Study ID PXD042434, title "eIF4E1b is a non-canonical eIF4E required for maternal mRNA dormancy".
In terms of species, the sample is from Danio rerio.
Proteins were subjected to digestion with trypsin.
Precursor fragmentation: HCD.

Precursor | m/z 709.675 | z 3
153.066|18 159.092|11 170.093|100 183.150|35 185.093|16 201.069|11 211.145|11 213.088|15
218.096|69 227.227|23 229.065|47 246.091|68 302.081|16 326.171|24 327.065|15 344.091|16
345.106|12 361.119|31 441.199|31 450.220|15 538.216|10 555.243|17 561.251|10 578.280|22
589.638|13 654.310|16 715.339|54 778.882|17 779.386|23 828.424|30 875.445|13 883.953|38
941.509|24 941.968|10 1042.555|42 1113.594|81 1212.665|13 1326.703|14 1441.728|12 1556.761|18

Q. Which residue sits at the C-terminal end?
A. The residue is lysine (K).

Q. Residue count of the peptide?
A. A total of 19 residues.

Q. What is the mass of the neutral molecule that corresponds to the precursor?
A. The expression (m/z − 1.00728) × 3 evaluates to 2126.003 Da.

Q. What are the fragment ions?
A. {"183.150": "PL-28 internal", "185.093": "DP-28 internal", "211.145": "PL internal", "213.088": "DP internal", "218.096": "a2", "229.065": "b2-17", "246.091": "b2", "326.171": "DPL internal", "344.091": "b3-17", "345.106": "N[Deamidated]DN internal", "361.119": "b3", "441.199": "DPLN[Deamidated] internal", "450.220": "y4", "555.243": "PLN[Deamidated]DN internal", "561.251": "y5-17", "578.280": "y5", "589.638": "y16^3+", "654.310": "PLN[Deamidated]DNV internal", "715.339": "y6", "778.882": "y14^2+", "779.386": "y14^2+ iso1", "828.424": "y7", "875.445": "y16-17^2+", "883.953": "y16^2+", "941.509": "y8", "1042.555": "y9", "1113.594": "y10", "1212.665": "y11", "1326.703": "y12", "1441.728": "y13", "1556.761": "y14"}

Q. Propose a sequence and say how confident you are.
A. NMDPLN[Deamidated]DNVATLLHQSTDK (very likely, 90%); alternatively NMDPLNDN[Deamidated]VATLLHQSTDK (long shot, 10%)
Too few site-determining ions to place the modification firmly.